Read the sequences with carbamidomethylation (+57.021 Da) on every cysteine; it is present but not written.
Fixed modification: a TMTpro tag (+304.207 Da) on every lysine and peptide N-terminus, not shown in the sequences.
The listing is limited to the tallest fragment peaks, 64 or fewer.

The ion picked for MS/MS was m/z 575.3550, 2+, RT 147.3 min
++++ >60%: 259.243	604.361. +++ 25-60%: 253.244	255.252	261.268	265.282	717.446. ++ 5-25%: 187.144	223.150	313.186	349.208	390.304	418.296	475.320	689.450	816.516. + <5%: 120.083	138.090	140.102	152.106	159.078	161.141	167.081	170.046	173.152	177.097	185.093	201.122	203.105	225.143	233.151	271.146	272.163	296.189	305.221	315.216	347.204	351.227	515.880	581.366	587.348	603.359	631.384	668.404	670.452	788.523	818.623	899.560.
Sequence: LGEIVTTI
Certainty: 98%
Not ruled out: none
Modified residues: only the fixed ones; Explained intensity: 36%; Observed mass: 1148.695 Da; Order not shown by the fragments: T7-I8
Marked peaks: y2 (233.151) | a1 (390.304) | b1 (418.296) | b2 (475.320) | b3 (604.361) | a4 (689.450) | b4 (717.446) | a5 (788.523) | b5 (816.516) | b6-H2O (899.560)

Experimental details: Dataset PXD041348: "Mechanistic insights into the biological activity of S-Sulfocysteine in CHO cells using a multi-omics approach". Origin (species): Cricetulus griseus. Conditions of this sample: run type: fraction series; strain: CHO-K1 GS; material: cells; extract: tryptic peptides, high pH reversed-phase fraction; fraction: fraction 2. Peptides were generated by digestion with trypsin. For these measurements the instrument was timsTOF Pro.